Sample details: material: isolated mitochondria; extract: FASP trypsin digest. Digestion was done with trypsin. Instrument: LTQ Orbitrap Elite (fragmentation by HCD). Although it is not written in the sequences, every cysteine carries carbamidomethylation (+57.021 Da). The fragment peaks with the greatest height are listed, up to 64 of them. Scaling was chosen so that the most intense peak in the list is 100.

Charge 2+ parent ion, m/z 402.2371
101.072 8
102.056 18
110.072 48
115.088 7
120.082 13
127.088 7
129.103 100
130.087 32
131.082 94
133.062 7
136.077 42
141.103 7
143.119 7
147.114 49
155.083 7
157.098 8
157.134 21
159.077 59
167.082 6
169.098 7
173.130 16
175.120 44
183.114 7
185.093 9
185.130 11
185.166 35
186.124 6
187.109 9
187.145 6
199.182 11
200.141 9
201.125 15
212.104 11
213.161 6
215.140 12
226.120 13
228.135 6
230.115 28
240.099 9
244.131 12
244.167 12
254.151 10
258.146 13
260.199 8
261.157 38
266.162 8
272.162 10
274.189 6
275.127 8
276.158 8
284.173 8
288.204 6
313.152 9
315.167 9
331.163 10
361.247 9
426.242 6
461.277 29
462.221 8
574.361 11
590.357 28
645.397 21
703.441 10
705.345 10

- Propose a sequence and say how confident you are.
  SAAISINK
Confidence in the match: very high, 99%

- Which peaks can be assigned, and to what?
  y_1 (147.114) | y_2 (261.157) | y_4 (461.277) | y_5 (574.361) | y_6 (645.397) | b_2 (159.077) | b_3 (230.115) | y_1-H2O (129.103) | y_1-NH3 (130.087) | y_2-NH3 (244.131) | b_3-H2O (212.104) | a_2 (131.082) | internal AIS-H2O (254.151) | internal AIS (272.162) | internal SIN (315.167)

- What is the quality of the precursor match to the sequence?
  The expected m/z is 402.2347, making the error +5.9 ppm.

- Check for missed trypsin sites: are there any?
  Missed sites: 0.